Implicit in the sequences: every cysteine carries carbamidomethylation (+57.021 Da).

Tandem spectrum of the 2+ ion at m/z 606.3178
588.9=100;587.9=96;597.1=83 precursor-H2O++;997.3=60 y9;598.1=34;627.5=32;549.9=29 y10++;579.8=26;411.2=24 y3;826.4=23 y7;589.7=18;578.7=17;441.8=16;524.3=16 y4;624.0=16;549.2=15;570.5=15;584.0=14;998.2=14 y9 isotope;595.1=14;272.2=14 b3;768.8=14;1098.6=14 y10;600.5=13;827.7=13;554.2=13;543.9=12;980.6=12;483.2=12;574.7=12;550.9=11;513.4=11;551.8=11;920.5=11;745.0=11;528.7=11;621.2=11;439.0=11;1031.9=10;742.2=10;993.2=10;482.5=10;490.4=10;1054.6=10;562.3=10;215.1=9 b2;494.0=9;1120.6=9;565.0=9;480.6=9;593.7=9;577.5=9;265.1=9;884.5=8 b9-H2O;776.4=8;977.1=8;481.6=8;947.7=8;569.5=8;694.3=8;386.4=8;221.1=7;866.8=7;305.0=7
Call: ITGNSQSITYK (99%)
Mods: none
Molecular formula: C52H86N14O19
Calculated monoisotopic mass: 1210.6194 Da
Error: +1.4 ppm
Matched intensity: 27%
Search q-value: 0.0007
Species: Ceratopteris richardii
Precursor neutral mass: 1210.621 Da

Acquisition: Sample source (organism): Ceratopteris richardii. Recorded for this sample: run type: fraction series; material: frond extract; extract: native extract, size exclusion chromatography. Enzyme used for proteolysis: trypsin. Data were collected on Orbitrap Fusion. MS2 resolution: low (0.5 m/z tolerance).